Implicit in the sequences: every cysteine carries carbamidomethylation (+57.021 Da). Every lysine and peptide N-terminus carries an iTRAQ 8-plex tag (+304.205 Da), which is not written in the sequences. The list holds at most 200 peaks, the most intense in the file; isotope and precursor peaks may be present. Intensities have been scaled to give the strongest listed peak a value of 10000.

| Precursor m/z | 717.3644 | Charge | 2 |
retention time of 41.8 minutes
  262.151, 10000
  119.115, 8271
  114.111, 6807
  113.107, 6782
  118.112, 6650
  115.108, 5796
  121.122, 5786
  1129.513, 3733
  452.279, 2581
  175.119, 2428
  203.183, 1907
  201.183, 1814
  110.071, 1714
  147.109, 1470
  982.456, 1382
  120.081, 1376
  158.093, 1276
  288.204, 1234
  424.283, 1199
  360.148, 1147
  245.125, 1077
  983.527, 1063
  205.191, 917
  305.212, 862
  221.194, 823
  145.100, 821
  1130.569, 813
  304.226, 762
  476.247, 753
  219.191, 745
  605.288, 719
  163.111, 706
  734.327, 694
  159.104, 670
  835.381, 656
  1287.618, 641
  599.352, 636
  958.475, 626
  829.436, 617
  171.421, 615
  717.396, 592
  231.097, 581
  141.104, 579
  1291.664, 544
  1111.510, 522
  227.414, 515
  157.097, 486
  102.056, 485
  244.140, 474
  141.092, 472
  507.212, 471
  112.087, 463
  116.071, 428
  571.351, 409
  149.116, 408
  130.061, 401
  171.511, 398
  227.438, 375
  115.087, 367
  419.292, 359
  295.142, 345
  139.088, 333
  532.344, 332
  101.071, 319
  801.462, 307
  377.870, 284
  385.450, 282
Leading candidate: FFTEEVDSR
Certainty: very high
Modifications: only the fixed ones
Molecular formula: C57[13C]7H96N15[15N]O21
Precursor mass error: +0.1 ppm
Share of listed intensity explained: 70%
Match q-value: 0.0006
What each peak is: 262.151 = y2, 119.115 = reporter, 114.111 = reporter, 113.107 = reporter, 118.112 = reporter, 115.108 = reporter, 121.122 = reporter, 452.279 = b1, 175.119 = y1, 982.456 = y8, 158.093 = y1-NH3, 424.283 = a1, 360.148 = y3-NH3, 245.125 = y2-NH3, 305.212 = intact tag, 476.247 = y4, 605.288 = y5, 734.327 = y6, 835.381 = y7, 599.352 = b2, 958.475 = b5, 829.436 = b4, 231.097 = internal TE, 102.056 = immonium E, 244.140 = y2-H2O, 507.212 = internal FTEE, 112.087 = immonium R-NH3, 571.351 = a2

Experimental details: The sample analysed here came from Capra hircus. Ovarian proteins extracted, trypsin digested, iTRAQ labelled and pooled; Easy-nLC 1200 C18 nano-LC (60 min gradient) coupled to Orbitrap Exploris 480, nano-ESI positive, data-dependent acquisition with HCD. Conditions of this sample: strain: Anhui white goat; material: ovary; itraq mix: prepubertal and pubertal ovaries. Proteins were cut into peptides with trypsin.